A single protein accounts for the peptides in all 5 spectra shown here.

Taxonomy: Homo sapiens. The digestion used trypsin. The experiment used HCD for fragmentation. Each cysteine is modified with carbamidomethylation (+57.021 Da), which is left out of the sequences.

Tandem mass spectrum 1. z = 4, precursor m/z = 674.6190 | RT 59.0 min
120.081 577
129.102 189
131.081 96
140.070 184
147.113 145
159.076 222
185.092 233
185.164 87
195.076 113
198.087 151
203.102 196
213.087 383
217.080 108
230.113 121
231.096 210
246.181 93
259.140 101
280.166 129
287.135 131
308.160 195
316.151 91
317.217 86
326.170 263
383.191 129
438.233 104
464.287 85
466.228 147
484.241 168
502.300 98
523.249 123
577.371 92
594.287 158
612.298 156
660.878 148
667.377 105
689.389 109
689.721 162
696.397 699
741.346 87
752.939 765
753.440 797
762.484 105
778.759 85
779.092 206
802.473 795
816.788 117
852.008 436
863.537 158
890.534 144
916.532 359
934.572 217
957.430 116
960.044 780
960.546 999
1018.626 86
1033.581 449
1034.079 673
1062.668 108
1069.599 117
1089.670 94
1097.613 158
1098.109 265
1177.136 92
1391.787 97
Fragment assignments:
147.113 y1 +K
246.181 y2 +V
317.217 y3 +A
464.287 y4 +F
577.371 y5 +L
762.484 y7 +GK
863.537 y8 +T
934.572 y9 +A
1062.668 y10 +K
660.878 y12²⁺ +EE
1391.787 y13 +A
696.397 y13²⁺
752.939 y14²⁺ +L
502.300 y14³⁺
802.473 y15²⁺ +V
852.008 y16²⁺ +V
916.532 y17²⁺ +E
960.044 y18²⁺ +S
1033.581 y19²⁺ +F
689.389 y19³⁺
1097.613 y21²⁺ +GA
231.096 b2 +ET
129.102 y1-H2O
213.087 b2-H2O
326.170 b3-H2O
383.191 b4-H2O
484.241 b5-H2O
612.298 b7-H2O
203.102 a2
131.081 int GT-CO
159.076 int GT
217.080 int SE
230.113 int TGA
287.135 int GTGA
316.151 int SEV
120.081 imm. F
689.721 y19³⁺ iso1
753.440 y14²⁺ iso1
960.546 y18²⁺ iso1
1034.079 y19²⁺ iso1
1098.109 y21²⁺ iso1
Shortlist:
  ETLGTGAFSEVVLAEEKATGKLFAVK	high, 99%

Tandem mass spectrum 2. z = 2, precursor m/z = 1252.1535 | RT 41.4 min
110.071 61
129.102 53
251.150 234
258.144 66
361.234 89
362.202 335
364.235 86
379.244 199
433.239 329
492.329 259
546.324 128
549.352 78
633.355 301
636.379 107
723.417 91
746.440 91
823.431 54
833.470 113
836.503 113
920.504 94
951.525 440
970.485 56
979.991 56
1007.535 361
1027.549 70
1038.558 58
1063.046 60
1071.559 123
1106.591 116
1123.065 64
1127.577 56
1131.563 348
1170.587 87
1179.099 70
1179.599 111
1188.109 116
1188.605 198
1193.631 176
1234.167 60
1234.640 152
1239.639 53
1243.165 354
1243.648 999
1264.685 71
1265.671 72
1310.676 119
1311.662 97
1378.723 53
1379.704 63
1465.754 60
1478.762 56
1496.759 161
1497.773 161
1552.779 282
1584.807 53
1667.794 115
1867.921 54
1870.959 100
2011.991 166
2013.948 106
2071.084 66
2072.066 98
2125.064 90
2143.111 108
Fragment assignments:
362.202 y3 +SQK
433.239 y4 +A
546.324 y5 +L
633.355 y6 +S
746.440 y7 +L
833.470 y8 +S
920.504 y9 +S
1007.535 y10 +S
1106.591 y11 +V
1193.631 y12 +S
1264.685 y13 +A
1378.723 y14 +N
1465.754 y15 +S
1552.779 y16 +S
1667.794 y17 +D
1867.921 y19 +SL
2011.991 y21 +GS
2125.064 y22 +L
1063.046 y22²⁺
1131.563 y23²⁺ +H
1188.109 y24²⁺ +L
379.244 b3 +KLH
492.329 b4 +L
549.352 b5 +G
636.379 b6 +S
723.417 b7 +S
836.503 b8 +L
951.525 b9 +D
1038.558 b10 +S
1239.639 b12 +SN
1310.676 b13 +A
1496.759 b15 +SV
1870.959 b19
2071.084 b21 +SL
1071.559 b22²⁺ +A
1179.099 b24²⁺ +SQ
129.102 y1-H2O
258.144 y2-NH3
1123.065 y23-NH3²⁺
1179.599 y24-NH3²⁺
361.234 b3-H2O
1379.704 b14-H2O
1478.762 b15-H2O
970.485 b20-H2O²⁺
1170.587 b24-NH3²⁺
1243.165 precursor-H2O²⁺
1243.648 precursor-NH3²⁺
251.150 int LH
364.235 int LHL
110.071 imm. H
1188.605 y24²⁺ iso1
1497.773 b15 iso1
Shortlist:
  KLHLGSSLDSSNASVSSSLSLASQK	high, 99%

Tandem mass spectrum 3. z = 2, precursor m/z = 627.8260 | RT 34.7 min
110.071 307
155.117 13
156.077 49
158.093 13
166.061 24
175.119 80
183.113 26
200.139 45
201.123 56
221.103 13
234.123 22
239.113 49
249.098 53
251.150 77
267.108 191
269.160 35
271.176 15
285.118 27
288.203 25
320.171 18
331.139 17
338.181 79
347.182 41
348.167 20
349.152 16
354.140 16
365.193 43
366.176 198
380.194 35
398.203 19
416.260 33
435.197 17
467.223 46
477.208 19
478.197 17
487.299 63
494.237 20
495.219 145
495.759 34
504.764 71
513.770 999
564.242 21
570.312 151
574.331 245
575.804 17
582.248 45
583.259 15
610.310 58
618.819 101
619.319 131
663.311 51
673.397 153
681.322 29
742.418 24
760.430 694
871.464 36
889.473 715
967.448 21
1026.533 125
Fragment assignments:
175.119 y1 +R
288.203 y2 +I
416.260 y3 +Q
487.299 y4 +A
574.331 y5 +S
673.397 y6 +V
760.430 y7 +S
889.473 y8 +E
1026.533 y9 +H
513.770 y9²⁺
570.312 y10²⁺ +I
366.176 b3 +N[Deamidated]IH
495.219 b4 +E
582.248 b5 +S
681.322 b6 +V
967.448 b9 +SAQ
158.093 y1-NH3
271.176 y2-NH3
742.418 y7-H2O
871.464 y8-H2O
504.764 y9-H2O²⁺
348.167 b3-H2O
349.152 b3-NH3
477.208 b4-H2O
478.197 b4-NH3
564.242 b5-H2O
663.311 b6-H2O
201.123 a2
338.181 a3
467.223 a4
618.819 precursor-H2O²⁺
239.113 int HE-CO
249.098 int HE-H2O
251.150 int IH
267.108 int HE
354.140 int HES
380.194 int IHE
110.071 imm. H
619.319 precursor-H2O²⁺ iso1
Shortlist:
  N[Deamidated]IHESVSAQIR	high, 99%

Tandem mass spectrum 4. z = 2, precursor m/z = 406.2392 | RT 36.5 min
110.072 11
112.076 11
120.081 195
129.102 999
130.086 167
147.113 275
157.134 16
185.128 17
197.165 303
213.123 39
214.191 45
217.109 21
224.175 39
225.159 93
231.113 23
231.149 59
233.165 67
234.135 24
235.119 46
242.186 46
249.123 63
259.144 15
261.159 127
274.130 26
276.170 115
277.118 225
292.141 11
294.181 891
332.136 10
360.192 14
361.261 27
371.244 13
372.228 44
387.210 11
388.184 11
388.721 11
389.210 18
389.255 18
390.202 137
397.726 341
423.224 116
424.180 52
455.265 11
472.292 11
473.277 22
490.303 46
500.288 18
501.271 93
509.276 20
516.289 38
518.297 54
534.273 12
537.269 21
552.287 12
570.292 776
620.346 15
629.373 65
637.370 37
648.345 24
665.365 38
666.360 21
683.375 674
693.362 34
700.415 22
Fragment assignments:
147.113 y1 +K
294.181 y2 +F
423.224 y3 +E
570.292 y4 +F
683.375 y5 +I
242.186 b2 +KI
389.255 b3 +F
518.297 b4 +E
665.365 b5 +F
129.102 y1-H2O
130.086 y1-NH3
276.170 y2-H2O
552.287 y4-H2O
224.175 b2-H2O
225.159 b2-NH3
371.244 b3-H2O
372.228 b3-NH3
500.288 b4-H2O
501.271 b4-NH3
648.345 b5-NH3
214.191 a2
361.261 a3
490.303 a4
637.370 a5
397.726 precursor-NH3²⁺
233.165 int IF-CO
249.123 int FE-CO
261.159 int IF
277.118 int FE
390.202 int IFE
537.269 int IFEF
120.081 imm. F
Shortlist:
  KIFEFK	high, 99%

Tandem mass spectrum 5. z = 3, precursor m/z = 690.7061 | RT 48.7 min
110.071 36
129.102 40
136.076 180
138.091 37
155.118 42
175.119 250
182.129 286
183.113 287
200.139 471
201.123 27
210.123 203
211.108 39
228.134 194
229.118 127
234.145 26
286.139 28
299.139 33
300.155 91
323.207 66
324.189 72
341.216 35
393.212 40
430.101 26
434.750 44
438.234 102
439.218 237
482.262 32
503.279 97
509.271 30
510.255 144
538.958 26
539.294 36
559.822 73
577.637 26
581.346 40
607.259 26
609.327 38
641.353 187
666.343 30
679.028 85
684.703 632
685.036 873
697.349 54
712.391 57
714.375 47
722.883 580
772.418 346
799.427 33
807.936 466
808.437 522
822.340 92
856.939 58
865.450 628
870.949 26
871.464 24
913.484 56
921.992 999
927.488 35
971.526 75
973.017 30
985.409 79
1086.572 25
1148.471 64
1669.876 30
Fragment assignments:
175.119 y1 +R
581.346 y5
712.391 y6 +M
434.750 y7²⁺ +R
503.279 y8²⁺ +H
559.822 y9²⁺ +L
641.353 y10²⁺ +Y
722.883 y11²⁺ +Y
772.418 y12²⁺ +V
807.936 y13²⁺ +A
865.450 y14²⁺ +D
921.992 y15²⁺ +L
971.526 y16²⁺ +V
228.134 b2 +QV
341.216 b3 +L
714.375 y11-NH3²⁺
799.427 y13-NH3²⁺
856.939 y14-NH3²⁺
913.484 y15-NH3²⁺
210.123 b2-H2O
211.108 b2-NH3
323.207 b3-H2O
324.189 b3-NH3
438.234 b4-H2O
439.218 b4-NH3
509.271 b5-H2O
510.255 b5-NH3
609.327 b6-NH3
871.464 b15-NH3²⁺
200.139 a2
684.703 precursor-H2O³⁺
685.036 precursor-NH3³⁺
201.123 int LD-CO
229.118 int LD
286.139 int DAV
300.155 int LDA
110.071 imm. H
136.076 imm. Y
808.437 y13²⁺ iso1
Shortlist:
  QVLDAVYYLHRMGIVHR	high, 99%

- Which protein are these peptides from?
  Calcium/calmodulin-dependent protein kinase type 1D (CAMK1D, Q8IU85).

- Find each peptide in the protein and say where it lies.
  KIFEFK (21-26), ETLGTGAFSEVVLAEEKATGKLFAVK (27-52), QVLDAVYYLHRMGIVHR (127-143), NIHESVSAQIR (288-298), KLHLGSSLDSSNASVSSSLSLASQK (321-345).

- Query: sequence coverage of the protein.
  The peptides include 85 of the 385 residues of the protein (22%).